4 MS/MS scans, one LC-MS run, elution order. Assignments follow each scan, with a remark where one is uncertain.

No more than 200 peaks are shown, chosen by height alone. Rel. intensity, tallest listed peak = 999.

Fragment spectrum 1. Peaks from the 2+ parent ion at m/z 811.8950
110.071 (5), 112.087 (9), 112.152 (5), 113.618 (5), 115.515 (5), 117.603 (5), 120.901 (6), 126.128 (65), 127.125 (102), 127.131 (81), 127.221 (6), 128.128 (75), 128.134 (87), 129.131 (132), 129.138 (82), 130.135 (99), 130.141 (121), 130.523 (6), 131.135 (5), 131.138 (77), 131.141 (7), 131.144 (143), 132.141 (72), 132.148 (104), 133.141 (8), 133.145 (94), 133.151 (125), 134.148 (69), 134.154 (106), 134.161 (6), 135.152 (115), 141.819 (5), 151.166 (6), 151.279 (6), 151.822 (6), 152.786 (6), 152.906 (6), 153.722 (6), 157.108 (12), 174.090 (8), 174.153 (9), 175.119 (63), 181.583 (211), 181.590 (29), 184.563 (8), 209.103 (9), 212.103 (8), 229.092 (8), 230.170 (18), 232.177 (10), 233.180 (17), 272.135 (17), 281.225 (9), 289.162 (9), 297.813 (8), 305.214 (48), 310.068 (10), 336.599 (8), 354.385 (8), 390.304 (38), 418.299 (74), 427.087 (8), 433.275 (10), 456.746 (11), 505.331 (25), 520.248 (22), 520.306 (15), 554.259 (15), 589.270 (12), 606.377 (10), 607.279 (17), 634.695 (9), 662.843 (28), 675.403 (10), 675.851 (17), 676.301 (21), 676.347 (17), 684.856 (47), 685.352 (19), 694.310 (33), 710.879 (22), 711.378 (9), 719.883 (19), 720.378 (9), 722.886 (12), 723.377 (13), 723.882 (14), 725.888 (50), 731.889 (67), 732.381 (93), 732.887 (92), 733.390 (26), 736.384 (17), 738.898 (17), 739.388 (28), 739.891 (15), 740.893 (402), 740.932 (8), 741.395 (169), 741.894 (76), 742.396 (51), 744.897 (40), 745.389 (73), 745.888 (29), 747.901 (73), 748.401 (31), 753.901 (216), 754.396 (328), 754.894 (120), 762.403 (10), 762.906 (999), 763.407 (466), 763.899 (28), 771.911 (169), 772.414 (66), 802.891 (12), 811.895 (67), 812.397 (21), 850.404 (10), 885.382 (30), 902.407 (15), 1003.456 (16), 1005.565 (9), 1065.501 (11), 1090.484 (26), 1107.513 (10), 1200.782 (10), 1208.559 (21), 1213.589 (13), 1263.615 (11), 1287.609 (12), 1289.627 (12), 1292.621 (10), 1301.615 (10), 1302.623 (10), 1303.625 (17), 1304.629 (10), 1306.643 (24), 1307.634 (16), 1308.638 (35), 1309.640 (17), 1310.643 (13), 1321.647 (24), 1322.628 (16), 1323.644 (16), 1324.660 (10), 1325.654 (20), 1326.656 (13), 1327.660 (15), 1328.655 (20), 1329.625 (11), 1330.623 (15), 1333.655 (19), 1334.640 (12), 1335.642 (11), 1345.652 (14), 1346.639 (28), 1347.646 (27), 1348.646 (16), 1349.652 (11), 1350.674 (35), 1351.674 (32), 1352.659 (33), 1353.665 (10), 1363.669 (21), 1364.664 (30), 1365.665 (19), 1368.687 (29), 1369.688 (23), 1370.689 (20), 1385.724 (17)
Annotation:
- Imm-R-NH3, 112.087
- reporter, 126.128
- reporter, 127.125
- reporter, 127.131
- reporter, 128.128
- reporter, 128.134
- reporter, 129.131
- reporter, 129.138
- reporter, 130.135
- reporter, 130.141
- reporter, 131.135
- reporter, 131.138
- reporter, 131.141
- reporter, 131.144
- reporter, 132.141
- reporter, 132.148
- reporter, 133.141
- reporter, 133.145
- reporter, 133.151
- reporter, 134.148
- reporter, 134.154
- reporter, 134.161
- reporter, 135.152
- y1-H2O, 157.108
- y1, 175.119
- y2-NH3, 272.135
- y2, 289.162
- cleaved tag, 305.214
- a1, 390.304
- b1, 418.299
- b2, 505.331
- y5, 520.248
- y11-H3PO4^2+, 554.259
- y6-H2O, 589.270
- b3, 606.377
- y6, 607.279
- b4-H3PO4, 675.403
- b11-H3PO4^2+, 675.851
- y7-H2O, 676.301
- b11-H3PO4^2+ isotope, 676.347
- y7, 694.310
- precursor-H3PO4^2+, 762.906
- precursor-H3PO4^2+ isotope, 763.407
- precursor-H2O^2+, 802.891
- precursor^2+, 811.895
- precursor^2+ isotope, 812.397
- y8, 850.404
- b7-H3PO4, 1005.565
- y11-H3PO4, 1107.513
Candidates, best first:
1. [TMTpro]-ISTS[Phospho]RSSGSSNR (prob. 0.85)
2. [TMTpro]-ISTSRS[Phospho]SGSSNR (prob. 0.05)
Too few site-determining ions to place the modification firmly.
PTMs: a TMTpro tag on the N-terminus and phosphorylation on S4
Share of listed intensity explained: 50%
Cleavages seen: 9 of 11
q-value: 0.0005

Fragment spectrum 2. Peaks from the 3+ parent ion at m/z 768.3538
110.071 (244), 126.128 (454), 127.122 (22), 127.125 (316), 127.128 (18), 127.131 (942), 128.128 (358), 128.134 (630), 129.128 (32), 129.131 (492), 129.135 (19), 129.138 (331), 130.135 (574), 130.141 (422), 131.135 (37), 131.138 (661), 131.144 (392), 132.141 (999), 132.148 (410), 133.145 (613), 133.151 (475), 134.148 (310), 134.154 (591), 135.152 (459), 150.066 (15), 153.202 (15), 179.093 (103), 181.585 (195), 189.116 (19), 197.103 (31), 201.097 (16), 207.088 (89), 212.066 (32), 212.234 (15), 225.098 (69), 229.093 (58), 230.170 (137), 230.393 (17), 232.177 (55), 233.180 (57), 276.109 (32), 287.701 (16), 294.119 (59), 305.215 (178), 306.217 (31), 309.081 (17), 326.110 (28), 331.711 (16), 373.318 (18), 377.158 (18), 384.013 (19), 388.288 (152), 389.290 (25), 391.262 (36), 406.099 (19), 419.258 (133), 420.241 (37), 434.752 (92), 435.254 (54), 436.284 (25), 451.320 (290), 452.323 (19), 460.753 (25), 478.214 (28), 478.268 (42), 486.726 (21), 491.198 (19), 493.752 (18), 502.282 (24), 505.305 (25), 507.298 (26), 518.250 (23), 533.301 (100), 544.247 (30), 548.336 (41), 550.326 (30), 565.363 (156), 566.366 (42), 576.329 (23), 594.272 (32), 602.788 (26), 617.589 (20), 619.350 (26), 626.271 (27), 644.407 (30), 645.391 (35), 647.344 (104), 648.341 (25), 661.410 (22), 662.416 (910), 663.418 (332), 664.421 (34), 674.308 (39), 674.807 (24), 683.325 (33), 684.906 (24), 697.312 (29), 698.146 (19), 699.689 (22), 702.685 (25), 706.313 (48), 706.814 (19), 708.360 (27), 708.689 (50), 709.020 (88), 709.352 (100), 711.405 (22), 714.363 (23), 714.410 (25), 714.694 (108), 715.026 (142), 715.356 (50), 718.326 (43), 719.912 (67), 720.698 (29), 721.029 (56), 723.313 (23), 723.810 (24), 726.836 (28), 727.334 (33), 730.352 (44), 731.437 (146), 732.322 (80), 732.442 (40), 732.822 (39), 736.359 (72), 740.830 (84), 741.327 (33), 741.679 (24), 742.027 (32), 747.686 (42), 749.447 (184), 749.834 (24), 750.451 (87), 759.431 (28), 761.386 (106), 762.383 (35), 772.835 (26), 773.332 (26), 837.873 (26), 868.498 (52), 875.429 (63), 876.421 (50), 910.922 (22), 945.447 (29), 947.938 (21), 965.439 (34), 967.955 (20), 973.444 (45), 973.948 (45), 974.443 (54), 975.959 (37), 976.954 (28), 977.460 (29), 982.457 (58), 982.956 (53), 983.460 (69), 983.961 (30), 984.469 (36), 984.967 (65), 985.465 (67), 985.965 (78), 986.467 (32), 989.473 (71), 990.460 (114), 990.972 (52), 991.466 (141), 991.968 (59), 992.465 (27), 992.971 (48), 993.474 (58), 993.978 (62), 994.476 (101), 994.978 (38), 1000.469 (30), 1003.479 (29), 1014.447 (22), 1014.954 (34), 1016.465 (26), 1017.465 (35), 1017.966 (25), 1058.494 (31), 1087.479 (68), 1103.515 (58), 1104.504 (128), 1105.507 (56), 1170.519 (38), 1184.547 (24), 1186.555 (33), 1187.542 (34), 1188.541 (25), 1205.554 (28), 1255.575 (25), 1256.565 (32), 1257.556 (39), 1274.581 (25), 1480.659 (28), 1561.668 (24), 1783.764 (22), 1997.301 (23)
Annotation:
- Imm-H, 110.071
- reporter, 126.128
- reporter, 127.122
- reporter, 127.125
- reporter, 127.128
- reporter, 127.131
- reporter, 128.128
- reporter, 128.134
- reporter, 129.128
- reporter, 129.131
- reporter, 129.135
- reporter, 129.138
- reporter, 130.135
- reporter, 130.141
- reporter, 131.135
- reporter, 131.138
- reporter, 131.144
- reporter, 132.141
- reporter, 132.148
- reporter, 133.145
- reporter, 133.151
- reporter, 134.148
- reporter, 134.154
- reporter, 135.152
- cleaved tag, 305.215
- cleaved tag isotope, 306.217
- y3^2+, 331.711
- a1, 391.262
- b1, 419.258
- y5-H3PO4^2+, 434.752
- y5-H3PO4^2+ isotope, 435.254
- y1, 451.320
- y1 isotope, 452.323
- y6-H3PO4^2+, 478.268
- a2, 505.305
- y6-H2O^2+, 518.250
- b2, 533.301
- y2-NH3, 548.336
- y2, 565.363
- y2 isotope, 566.366
- a3, 619.350
- y3-H2O, 644.407
- y3-NH3, 645.391
- b3, 647.344
- y3, 662.416
- y3 isotope, 663.418
- y3 2nd isotope, 664.421
- y4-H3PO4, 731.437
- y4-H3PO4 isotope, 732.442
- b4, 761.386
- b4 isotope, 762.383
- y5-H3PO4, 868.498
- b5, 875.429
- b6, 989.473
- b7, 1103.515
- b8-CH4SO, 1186.555
Candidates, best first:
1. [TMTpro]-NNNNNNNM[Oxidation]SHS[Phospho]PNK[TMTpro] (prob. 0.75)
2. [TMTpro]-NNNNNNNM[Oxidation]S[Phospho]HSPNK[TMTpro] (prob. 0.20)
Too few site-determining ions to place the modification firmly.

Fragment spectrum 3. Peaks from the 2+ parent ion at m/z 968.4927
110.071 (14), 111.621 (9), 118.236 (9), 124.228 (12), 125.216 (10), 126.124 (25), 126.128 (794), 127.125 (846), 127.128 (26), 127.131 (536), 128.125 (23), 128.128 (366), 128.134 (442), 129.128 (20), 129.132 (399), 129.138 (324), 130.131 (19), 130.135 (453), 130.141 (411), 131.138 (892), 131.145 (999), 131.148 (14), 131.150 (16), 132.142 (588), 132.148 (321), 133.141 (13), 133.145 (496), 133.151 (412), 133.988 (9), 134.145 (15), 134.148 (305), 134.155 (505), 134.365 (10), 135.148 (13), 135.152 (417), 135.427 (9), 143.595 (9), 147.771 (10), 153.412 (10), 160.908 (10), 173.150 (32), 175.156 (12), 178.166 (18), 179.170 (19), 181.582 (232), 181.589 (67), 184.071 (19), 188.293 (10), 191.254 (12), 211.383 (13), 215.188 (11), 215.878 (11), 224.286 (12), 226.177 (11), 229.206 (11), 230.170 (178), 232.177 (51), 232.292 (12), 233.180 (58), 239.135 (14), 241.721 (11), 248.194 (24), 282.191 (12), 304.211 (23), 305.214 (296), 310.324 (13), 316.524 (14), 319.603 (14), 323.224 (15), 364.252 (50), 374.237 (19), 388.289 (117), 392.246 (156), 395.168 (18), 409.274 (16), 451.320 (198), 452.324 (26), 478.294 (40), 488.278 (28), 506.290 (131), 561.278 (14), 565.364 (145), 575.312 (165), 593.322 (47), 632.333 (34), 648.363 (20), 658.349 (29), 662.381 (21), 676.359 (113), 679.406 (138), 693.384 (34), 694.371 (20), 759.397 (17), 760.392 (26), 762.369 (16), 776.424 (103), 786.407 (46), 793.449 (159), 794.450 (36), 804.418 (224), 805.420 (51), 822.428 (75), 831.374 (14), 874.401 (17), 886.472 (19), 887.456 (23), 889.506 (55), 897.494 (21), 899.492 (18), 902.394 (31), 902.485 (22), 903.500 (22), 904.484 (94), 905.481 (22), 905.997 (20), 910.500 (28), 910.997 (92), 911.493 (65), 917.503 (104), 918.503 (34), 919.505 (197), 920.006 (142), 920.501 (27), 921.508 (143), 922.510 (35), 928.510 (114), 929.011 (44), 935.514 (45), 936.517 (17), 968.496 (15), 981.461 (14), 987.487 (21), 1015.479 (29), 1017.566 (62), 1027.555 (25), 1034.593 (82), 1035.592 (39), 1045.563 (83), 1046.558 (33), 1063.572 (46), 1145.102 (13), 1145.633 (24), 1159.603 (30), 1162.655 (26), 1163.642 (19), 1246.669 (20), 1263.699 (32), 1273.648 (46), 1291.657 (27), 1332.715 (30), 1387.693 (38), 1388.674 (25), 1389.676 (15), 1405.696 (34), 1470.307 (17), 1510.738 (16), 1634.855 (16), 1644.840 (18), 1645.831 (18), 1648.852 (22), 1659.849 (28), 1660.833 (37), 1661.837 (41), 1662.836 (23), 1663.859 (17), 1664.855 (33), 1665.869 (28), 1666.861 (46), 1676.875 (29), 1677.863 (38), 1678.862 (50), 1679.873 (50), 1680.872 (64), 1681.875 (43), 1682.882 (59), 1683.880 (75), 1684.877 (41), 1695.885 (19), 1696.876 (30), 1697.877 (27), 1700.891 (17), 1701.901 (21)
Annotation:
- reporter, 126.124
- reporter, 126.128
- reporter, 127.125
- reporter, 127.128
- reporter, 127.131
- reporter, 128.125
- reporter, 128.128
- reporter, 128.134
- reporter, 129.128
- reporter, 129.132
- reporter, 129.138
- reporter, 130.131
- reporter, 130.135
- reporter, 130.141
- reporter, 131.138
- reporter, 131.145
- reporter, 131.148
- reporter, 131.150
- reporter, 132.142
- reporter, 132.148
- reporter, 133.141
- reporter, 133.145
- reporter, 133.151
- reporter, 134.145
- reporter, 134.148
- reporter, 134.155
- reporter, 135.148
- reporter, 135.152
- cleaved tag, 305.214
- a1, 364.252
- b1, 392.246
- y1, 451.320
- y1 isotope, 452.324
- a2, 478.294
- b2-H2O, 488.278
- b2, 506.290
- y2, 565.364
- b3-H2O, 575.312
- b3, 593.322
- y3-NH3, 662.381
- b4-H3PO4, 676.359
- y3, 679.406
- y4-NH3, 776.424
- y4, 793.449
- y4 isotope, 794.450
- b5-H3PO4, 804.418
- b5-H3PO4 isotope, 805.420
- a5, 874.401
- b5, 902.394
- y5-NH3, 904.484
- y5-NH3 isotope, 905.481
- b6-H3PO4, 917.503
- b6-H3PO4 isotope, 918.503
- precursor-H3PO4^2+, 919.505
- precursor-H3PO4^2+ isotope, 920.006
- precursor-H3PO4^2+ 2nd isotope, 920.501
- y5, 921.508
- y5 isotope, 922.510
- precursor^2+, 968.496
- a6, 987.487
- b6, 1015.479
- y6-NH3, 1017.566
- y6, 1034.593
- y6 isotope, 1035.592
- b7-H3PO4, 1045.563
- b7-H3PO4 isotope, 1046.558
- y7-NH3, 1145.633
- b8-H3PO4, 1159.603
- y7, 1162.655
- b9-H3PO4, 1273.648
- y9-H3PO4, 1332.715
- b10-H3PO4, 1387.693
Candidates, best first:
1. [TMTpro]-SNST[Phospho]QIQNNNK[TMTpro] (prob. 0.55)
2. [TMTpro]-SNS[Phospho]TQIQNNNK[TMTpro] (prob. 0.40)
Too few site-determining ions to place the modification firmly.

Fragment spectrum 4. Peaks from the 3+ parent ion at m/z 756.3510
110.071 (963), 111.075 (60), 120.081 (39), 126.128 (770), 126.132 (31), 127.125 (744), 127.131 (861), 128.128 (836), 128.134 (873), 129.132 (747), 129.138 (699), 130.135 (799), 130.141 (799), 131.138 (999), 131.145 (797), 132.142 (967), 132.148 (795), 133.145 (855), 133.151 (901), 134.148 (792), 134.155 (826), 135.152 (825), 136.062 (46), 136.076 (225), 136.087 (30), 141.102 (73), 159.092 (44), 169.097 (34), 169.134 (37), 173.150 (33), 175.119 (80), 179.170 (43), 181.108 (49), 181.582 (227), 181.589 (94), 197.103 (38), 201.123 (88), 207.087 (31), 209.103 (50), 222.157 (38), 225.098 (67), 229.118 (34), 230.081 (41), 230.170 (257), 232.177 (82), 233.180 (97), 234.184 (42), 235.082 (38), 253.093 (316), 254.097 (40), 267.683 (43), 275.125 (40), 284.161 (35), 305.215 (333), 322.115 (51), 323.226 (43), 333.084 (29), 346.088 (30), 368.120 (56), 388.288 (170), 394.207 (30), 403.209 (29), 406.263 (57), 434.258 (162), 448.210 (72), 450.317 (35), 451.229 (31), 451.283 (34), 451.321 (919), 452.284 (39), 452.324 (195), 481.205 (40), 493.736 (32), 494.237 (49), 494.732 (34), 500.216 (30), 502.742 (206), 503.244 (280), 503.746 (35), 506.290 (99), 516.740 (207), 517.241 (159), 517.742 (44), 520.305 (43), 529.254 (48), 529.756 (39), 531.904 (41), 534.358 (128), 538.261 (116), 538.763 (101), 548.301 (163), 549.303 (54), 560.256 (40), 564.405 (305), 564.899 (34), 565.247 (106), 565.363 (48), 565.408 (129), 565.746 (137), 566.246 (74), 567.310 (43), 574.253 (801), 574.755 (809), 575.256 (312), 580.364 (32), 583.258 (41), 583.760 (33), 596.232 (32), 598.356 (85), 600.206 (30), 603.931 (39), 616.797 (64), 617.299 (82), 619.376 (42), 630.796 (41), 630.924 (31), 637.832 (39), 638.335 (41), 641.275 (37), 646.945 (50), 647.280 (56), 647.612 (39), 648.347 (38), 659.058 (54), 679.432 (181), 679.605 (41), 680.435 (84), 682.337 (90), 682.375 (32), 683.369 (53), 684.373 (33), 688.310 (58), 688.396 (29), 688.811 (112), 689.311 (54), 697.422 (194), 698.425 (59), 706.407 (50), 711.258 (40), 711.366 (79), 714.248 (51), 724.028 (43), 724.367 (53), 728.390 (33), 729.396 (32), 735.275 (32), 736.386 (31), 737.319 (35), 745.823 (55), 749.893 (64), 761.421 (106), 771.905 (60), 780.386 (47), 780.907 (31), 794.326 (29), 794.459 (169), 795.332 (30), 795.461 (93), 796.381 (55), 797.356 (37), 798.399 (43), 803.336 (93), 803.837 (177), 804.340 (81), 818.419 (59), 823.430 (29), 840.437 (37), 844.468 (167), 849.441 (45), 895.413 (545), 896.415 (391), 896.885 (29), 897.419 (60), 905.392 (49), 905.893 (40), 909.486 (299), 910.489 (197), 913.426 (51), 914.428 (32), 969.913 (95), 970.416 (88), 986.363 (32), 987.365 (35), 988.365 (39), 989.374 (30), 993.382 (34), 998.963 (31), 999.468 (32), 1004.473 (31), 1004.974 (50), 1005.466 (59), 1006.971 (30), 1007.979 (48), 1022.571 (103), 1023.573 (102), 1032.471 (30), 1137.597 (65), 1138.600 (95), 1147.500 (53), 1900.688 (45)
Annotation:
- Imm-H, 110.071
- Imm-H isotope, 111.075
- reporter, 126.128
- reporter, 126.132
- reporter, 127.125
- reporter, 127.131
- reporter, 128.128
- reporter, 128.134
- reporter, 129.132
- reporter, 129.138
- reporter, 130.135
- reporter, 130.141
- reporter, 131.138
- reporter, 131.145
- reporter, 132.142
- reporter, 132.148
- reporter, 133.145
- reporter, 133.151
- reporter, 134.148
- reporter, 134.155
- reporter, 135.152
- Imm-Y, 136.076
- int. DI-CO, 201.123
- int. DH-CO, 225.098
- int. DI, 229.118
- int. DH, 253.093
- int. DH isotope, 254.097
- cleaved tag, 305.215
- int. DDD, 346.088
- int. DHD, 368.120
- a1, 406.263
- b1, 434.258
- y1, 451.321
- y1 isotope, 452.324
- int. DHDI, 481.205
- b6-H3PO4^2+, 516.740
- b6-H3PO4^2+ isotope, 517.241
- b6-H3PO4^2+ 2nd isotope, 517.742
- a2, 520.305
- b2, 548.301
- b2 isotope, 549.303
- y2, 564.405
- b7-H3PO4^2+, 574.253
- b7-H3PO4^2+ isotope, 574.755
- b7-H3PO4^2+ 2nd isotope, 575.256
- b8-H3PO4^2+, 630.796
- y8^2+, 637.832
- y8^2+ isotope, 638.335
- y3, 679.432
- y3 isotope, 680.435
- a3, 683.369
- a3 isotope, 684.373
- b9-H3PO4^2+, 688.310
- b3, 711.366
- b10-H3PO4^2+, 745.823
- b4-H3PO4, 780.386
- y4, 794.459
- y4 isotope, 795.461
- b11-H3PO4^2+, 803.336
- b11-H3PO4^2+ isotope, 803.837
- b11-H3PO4^2+ 2nd isotope, 804.340
- b5-H3PO4, 895.413
- b5-H3PO4 isotope, 896.415
- b5-H3PO4 2nd isotope, 897.419
- y5, 909.486
- y5 isotope, 910.489
- b5, 993.382
- y6, 1022.571
- y6 isotope, 1023.573
- b6-H3PO4, 1032.471
- y7, 1137.597
- b7-H3PO4, 1147.500
Candidates, best first:
1. [TMTpro]-ENYS[Phospho]DHDIDDDIK[TMTpro] (prob. 0.99)
PTMs: a TMTpro tag on the N-terminus, phosphorylation on S4 and a TMTpro tag on K13
Share of listed intensity explained: 76%
Cleavages seen: 11 of 12
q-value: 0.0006

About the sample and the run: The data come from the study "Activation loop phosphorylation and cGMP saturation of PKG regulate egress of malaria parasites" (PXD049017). Source species: Plasmodium falciparum 3D7. The sample: strain: 3D7; material: schizonts; treatment: compound 2 for 2 h then washout for 15 min; extract: phosphopeptides (SMOAC TiO2 and Fe-NTA), high pH reversed-phase fraction; tmt mix: PKG-GFP control, pkg T695A and pkg T695E lines (rapamycin treated), 3 biological x 2 technical replicates; fraction: 4. Proteolytic enzyme: trypsin. Recorded with HCD fragmentation (instrument: Orbitrap Eclipse).